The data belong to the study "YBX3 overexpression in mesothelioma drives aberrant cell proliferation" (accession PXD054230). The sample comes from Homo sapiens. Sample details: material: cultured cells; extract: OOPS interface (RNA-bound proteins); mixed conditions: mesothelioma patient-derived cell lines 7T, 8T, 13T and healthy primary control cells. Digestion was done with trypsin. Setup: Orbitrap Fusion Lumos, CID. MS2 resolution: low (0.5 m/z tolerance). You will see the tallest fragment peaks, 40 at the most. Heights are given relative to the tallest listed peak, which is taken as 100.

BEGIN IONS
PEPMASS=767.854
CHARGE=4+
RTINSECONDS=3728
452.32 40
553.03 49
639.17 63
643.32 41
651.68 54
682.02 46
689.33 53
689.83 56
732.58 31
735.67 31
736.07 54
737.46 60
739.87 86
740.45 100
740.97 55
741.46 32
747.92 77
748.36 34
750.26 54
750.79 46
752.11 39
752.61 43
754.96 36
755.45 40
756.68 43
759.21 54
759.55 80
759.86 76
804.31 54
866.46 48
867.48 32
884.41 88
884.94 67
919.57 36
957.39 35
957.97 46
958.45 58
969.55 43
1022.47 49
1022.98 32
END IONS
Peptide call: (+304.21)-FQGQTC(+57.02)EM(+15.99)C(+57.02)QTC(+57.02)LGVC(+57.02)AEHK(+304.21)
Probability correct: 90%
Molecular formula: C113[13C]14H204N32[15N]4O41S5 | Monoisotopic mass: 3067.3939 Da | Matched intensity: 19% | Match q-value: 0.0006 | Source protein: Integrin beta-1 (ITGB1, P05556) | Protein positions: 625-644 | Species: Homo sapiens | Neutral mass: 3067.387 Da | Order taken from the database: Q2-T5, C6-E7, T11-K20
Assigned peaks:
ion	m/z
y10++	739.87
y11++ +Q	804.31
y12++ +C(+57.02)	884.41
y13++ +M(+15.99)	957.39
b1 +(+304.21)-F	452.32
b5	866.46
b5 iso1	867.48